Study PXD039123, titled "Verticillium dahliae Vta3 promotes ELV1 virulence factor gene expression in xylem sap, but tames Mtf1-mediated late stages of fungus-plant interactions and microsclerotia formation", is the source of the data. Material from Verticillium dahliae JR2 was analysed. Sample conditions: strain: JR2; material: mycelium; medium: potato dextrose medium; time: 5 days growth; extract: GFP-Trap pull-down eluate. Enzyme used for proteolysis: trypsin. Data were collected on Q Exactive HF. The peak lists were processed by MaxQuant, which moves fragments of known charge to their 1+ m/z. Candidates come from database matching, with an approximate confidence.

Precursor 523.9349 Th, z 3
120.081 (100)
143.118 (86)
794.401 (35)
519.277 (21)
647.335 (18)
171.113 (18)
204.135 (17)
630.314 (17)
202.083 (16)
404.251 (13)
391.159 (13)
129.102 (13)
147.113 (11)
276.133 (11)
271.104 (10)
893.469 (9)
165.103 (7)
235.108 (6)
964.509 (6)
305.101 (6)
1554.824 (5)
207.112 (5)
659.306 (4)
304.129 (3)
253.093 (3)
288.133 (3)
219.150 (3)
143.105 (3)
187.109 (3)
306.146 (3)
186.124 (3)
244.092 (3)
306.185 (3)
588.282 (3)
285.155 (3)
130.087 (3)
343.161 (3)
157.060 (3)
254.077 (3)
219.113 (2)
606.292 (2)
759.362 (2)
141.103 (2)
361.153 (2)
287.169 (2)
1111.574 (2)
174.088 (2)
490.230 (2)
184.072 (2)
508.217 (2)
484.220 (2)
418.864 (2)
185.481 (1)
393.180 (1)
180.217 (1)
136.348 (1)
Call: GINSSFAVFQDVTGK
Confidence in the match: confident, 99%
Modified residues: none | Calculated mass: 1568.7835 Da | Error: -0.4 ppm | Backbone bonds with an ion: 11 of 14 | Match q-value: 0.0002 | Source protein: Ketol-acid reductoisomerase, mitochondrial (BJF96_g7234, A0A2J8BXJ1) | Protein positions: 219-233 | Taxon: Verticillium dahliae
Ions assigned: [(147.11, "y(1)"), (204.14, "y(2)"), (404.25, "y(4)"), (519.28, "y(5)"), (647.34, "y(6)"), (794.40, "y(7)"), (893.47, "y(8)"), (964.51, "y(9)"), (1111.57, "y(10)"), (171.11, "b(2)"), (285.16, "b(3)"), (606.29, "b(6)"), (129.10, "y(1)-H2O"), (130.09, "y(1)-NH3"), (186.12, "y(2)-H2O"), (187.11, "y(2)-NH3"), (287.17, "y(3)-H2O"), (630.31, "y(6)-NH3"), (588.28, "b(6)-H2O"), (659.31, "b(7)-H2O"), (759.36, "b(8)-NH3"), (143.12, "a(2)"), (174.09, "int. NS-CO"), (184.07, "int. NS-H2O"), (202.08, "int. NS"), (207.11, "int. SF-CO"), (219.11, "int. FA"), (235.11, "int. SF"), (244.09, "int. QD"), (276.13, "int. FQ"), (288.13, "int. SFA-H2O"), (306.15, "int. SFA"), (343.16, "int. QDV"), (391.16, "int. FQD"), (490.23, "int. VFQD"), (120.08, "immonium F")]